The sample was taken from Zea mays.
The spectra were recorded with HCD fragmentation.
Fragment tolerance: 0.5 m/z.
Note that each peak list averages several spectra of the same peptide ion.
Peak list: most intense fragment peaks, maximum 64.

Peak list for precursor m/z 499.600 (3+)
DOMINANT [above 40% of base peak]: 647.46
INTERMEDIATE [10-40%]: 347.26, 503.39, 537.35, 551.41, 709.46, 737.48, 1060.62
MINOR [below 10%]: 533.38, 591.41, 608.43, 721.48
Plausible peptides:
- TVVHNWLGSGVAEK (high)
Molecular formula: C67H105N19O20
Theoretical neutral mass: 1495.7783 Da
Order not shown by the fragments: T1-H4, G8-S9, G10-V11, A12-K14
Peak labels: 347.26 -> y3; 503.39 -> y5; 533.38 -> b5-H2O; 551.41 -> b5; 647.46 -> y7; 709.46 -> a6; 737.48 -> b6; 1060.62 -> y10